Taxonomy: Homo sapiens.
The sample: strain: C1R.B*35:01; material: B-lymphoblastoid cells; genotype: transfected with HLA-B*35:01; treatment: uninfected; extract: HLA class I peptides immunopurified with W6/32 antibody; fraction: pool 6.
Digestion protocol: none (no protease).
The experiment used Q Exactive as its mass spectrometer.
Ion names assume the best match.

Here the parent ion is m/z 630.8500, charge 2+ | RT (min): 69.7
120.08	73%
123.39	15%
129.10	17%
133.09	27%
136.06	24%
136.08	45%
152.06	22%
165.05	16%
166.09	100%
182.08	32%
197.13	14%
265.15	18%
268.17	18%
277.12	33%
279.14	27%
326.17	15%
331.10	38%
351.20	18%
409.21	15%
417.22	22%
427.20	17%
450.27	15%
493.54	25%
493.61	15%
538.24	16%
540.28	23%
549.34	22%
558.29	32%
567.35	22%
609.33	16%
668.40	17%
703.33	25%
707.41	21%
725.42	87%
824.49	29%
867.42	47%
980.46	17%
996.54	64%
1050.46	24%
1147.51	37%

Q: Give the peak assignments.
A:
ion	m/z
y(1)	166.09
b(8)	725.42
b(11)	996.54
b(9)	824.49
b(6)-H2O	549.34
b(6)	567.35
b(8)-H2O	707.41
y(2)	265.15
internal-PVA	268.17
b(7)	668.40
b(5)-H2O	450.27
b(2)	197.13

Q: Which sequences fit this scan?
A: VPVATVTGVGDVF
Confidence: 0.98

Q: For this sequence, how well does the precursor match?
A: The m/z calculates to 630.8454, so the error is +7.4 ppm.